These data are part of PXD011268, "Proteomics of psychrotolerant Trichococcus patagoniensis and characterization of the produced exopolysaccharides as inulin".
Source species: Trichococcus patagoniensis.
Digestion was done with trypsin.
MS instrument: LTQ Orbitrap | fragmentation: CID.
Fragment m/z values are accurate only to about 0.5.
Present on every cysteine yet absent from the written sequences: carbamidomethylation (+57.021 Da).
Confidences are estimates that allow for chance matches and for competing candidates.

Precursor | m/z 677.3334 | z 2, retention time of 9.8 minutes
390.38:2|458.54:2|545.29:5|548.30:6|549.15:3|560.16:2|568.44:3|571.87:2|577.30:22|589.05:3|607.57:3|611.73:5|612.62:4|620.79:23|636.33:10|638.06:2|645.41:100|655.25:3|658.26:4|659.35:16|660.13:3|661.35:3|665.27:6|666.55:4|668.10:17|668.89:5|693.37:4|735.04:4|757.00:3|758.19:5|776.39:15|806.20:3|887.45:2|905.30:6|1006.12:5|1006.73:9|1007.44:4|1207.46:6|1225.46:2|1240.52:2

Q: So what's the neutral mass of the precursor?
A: 1352.652 Da, i.e. (m/z − 1.00728) × 2.

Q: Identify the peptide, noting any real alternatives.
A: ISM[+15.9949]TEVEGTKDK - confident

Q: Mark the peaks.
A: 548.30 -> y5 | 776.39 -> y7 | 905.30 -> y8 | 1006.73 -> y9 | 577.30 -> y10++ | 1240.52 -> y11 | 620.79 -> y11++ | 806.20 -> b7 | 1207.46 -> b11 | 887.45 -> y8-H2O | 560.16 -> b5-H2O | 659.35 -> b6-H2O or y6-H2O | 668.10 -> p-H2O++ | 549.15 -> y5 isotope

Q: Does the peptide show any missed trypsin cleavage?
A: The count is 1, after K10.